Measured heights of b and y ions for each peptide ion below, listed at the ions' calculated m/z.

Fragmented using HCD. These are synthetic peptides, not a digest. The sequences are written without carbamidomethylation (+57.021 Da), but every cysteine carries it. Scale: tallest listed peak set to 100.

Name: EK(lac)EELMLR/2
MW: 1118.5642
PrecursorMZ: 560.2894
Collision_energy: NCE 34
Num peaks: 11
175.119 18 y(1)
288.203 17 y(2)
330.166 9 b(2)
419.243 31 y(3)
459.209 3 b(3)
495.768 3 y(7)++
532.328 32 y(4)
588.251 1 b(4)
661.370 44 y(5)
790.413 100 y(6)
990.529 3 y(7)

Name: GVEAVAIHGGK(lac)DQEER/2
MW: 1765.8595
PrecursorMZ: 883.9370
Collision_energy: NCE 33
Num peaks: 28
157.097 20 b(2)
175.119 13 y(1)
286.140 20 b(3)
304.162 10 y(2)
357.177 42 b(4)
456.245 14 b(5)
527.282 24 b(6)
561.263 21 y(4)
564.257 38 y(9)++
620.799 6 y(10)++
640.366 7 b(7)
656.318 12 y(11)++
676.290 5 y(5)
705.852 6 y(12)++
741.371 11 y(13)++
777.425 11 b(8)
805.892 5 y(14)++
834.447 3 b(9)
933.427 15 y(7)
990.449 83 y(8)
1127.508 100 y(9)
1206.611 5 b(12)
1240.592 36 y(10)
1311.629 48 y(11)
1410.697 12 y(12)
1463.713 3 b(14)
1481.734 5 y(13)
1592.755 2 b(15)

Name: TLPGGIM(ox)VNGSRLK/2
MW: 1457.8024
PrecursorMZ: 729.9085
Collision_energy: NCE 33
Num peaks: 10
147.113 35 y(1)
215.139 43 b(2)
260.197 7 y(2)
369.213 10 b(4)
416.298 10 y(3)
426.235 26 b(5)
560.352 100 y(5)
785.423 34 b(8)
920.498 24 y(8)
1033.582 38 y(9)

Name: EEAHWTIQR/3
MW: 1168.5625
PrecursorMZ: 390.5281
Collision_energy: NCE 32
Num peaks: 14
175.119 50 y(1)
208.634 1 y(3)++
234.098 1 b(4)++
303.178 100 y(2)
352.198 5 y(5)++
416.262 42 y(3)
420.727 19 y(6)++
456.246 15 y(7)++
467.188 2 b(4)
517.309 26 y(4)
520.767 4 y(8)++
653.268 1 b(5)
703.389 39 y(5)
840.448 1 y(6)

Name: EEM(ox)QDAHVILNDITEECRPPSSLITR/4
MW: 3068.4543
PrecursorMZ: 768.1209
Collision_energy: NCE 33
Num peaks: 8
175.119 47 y(1)
259.092 20 b(2)
435.756 11 y(8)++
513.806 11 y(9)++
857.309 9 b(7)
870.504 100 y(8)
956.378 19 b(8)
1069.462 30 b(9)

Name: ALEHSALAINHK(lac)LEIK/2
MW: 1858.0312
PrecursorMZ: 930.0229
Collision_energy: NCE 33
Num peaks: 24
147.113 18 y(1)
185.128 38 b(2)
260.197 34 y(2)
451.230 36 b(4)
502.324 31 y(4)
538.262 53 b(5)
609.299 53 b(6)
679.365 67 b(12)++
702.440 19 y(5)
722.383 53 b(7)
735.907 36 b(13)++
773.441 69 y(13)++
793.420 42 b(8)
800.428 76 b(14)++
839.499 20 y(6)
906.504 21 b(9)
953.541 33 y(7)
1020.547 32 b(10)
1066.625 54 y(8)
1137.663 65 y(9)
1157.606 24 b(11)
1250.747 45 y(10)
1321.784 47 y(11)
1408.816 100 y(12)

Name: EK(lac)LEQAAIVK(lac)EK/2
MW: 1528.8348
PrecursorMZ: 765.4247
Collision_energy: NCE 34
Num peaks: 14
147.113 30 y(1)
276.155 29 y(2)
330.166 100 b(2)
443.250 28 b(3)
476.271 97 y(3)
572.293 4 b(4)
575.340 86 y(4)
688.424 39 y(5)
759.461 58 y(6)
830.498 75 y(7)
842.425 9 b(7)
958.557 37 y(8)
1087.599 68 y(9)
1200.683 62 y(10)

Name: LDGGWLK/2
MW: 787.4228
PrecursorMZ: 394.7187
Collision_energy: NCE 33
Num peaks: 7
147.113 100 y(1)
229.118 23 b(2)
260.197 18 y(2)
286.140 14 b(3)
343.161 8 b(4)
446.276 45 y(3)
560.319 12 y(5)

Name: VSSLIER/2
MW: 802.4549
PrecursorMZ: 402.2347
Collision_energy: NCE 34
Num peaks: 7
175.119 100 y(1)
187.108 12 b(2)
304.162 12 y(2)
417.246 31 y(3)
530.330 15 y(4)
617.362 70 y(5)
704.394 91 y(6)

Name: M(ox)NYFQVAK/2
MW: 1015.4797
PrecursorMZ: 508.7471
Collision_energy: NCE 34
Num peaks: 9
147.113 93 y(1)
218.150 100 y(2)
262.086 37 b(2)
317.218 40 y(3)
425.149 23 b(3)
445.277 32 y(4)
592.345 73 y(5)
755.409 47 y(6)
869.452 17 y(7)

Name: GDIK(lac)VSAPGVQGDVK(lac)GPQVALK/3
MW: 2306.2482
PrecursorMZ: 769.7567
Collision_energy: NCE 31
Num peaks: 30
147.113 50 y(1)
173.056 2 b(2)
260.197 19 y(2)
286.140 49 b(3)
331.234 26 y(3)
420.727 9 b(8)++
430.302 14 y(4)
456.779 2 y(8)++
486.256 25 b(4)
498.772 8 b(10)++
558.361 5 y(5)
585.324 16 b(5)
655.414 23 y(6)
672.356 22 b(6)
698.359 47 b(14)++
712.435 100 y(7)
743.393 38 b(7)
782.938 60 y(15)++
818.457 6 y(16)++
840.446 19 b(8)
875.455 51 b(17)++
897.468 3 b(9)
912.551 32 y(8)
989.018 2 b(19)++
996.536 2 b(10)
1011.620 8 y(9)
1024.537 1 b(20)++
1183.668 29 y(11)
1296.643 4 b(13)
1395.711 2 b(14)

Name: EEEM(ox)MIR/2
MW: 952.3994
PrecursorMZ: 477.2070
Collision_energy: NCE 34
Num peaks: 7
175.119 100 y(1)
259.092 8 b(2)
283.643 3 y(4)++
288.203 40 y(2)
419.243 33 y(3)
566.279 25 y(4)
695.321 26 y(5)

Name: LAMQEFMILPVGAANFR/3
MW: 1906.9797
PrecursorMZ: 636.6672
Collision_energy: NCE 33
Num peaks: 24
175.119 4 y(1)
185.128 2 b(2)
316.169 1 b(3)
322.187 1 y(2)
367.701 1 y(7)++
416.227 20 y(8)++
436.230 2 y(3)
444.228 2 b(4)
472.769 2 y(9)++
507.267 6 y(4)
573.270 3 b(5)
578.305 7 y(5)
635.326 69 y(6)
720.339 12 b(6)
734.394 24 y(7)
831.447 100 y(8)
851.379 18 b(7)
944.531 7 y(9)
964.463 7 b(8)
1057.615 2 y(10)
1077.547 1 b(9)
1188.656 1 y(11)
1335.724 1 y(12)
1464.767 1 y(13)

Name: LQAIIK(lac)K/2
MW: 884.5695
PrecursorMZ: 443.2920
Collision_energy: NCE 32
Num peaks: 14
147.113 11 y(1)
242.150 59 b(2)
287.202 4 y(4)++
313.187 18 b(3)
347.229 55 y(2)
370.239 1 b(6)++
386.750 4 y(6)++
426.271 8 b(4)
460.313 35 y(3)
539.355 1 b(5)
573.397 20 y(4)
644.434 100 y(5)
739.471 1 b(6)
772.493 13 y(6)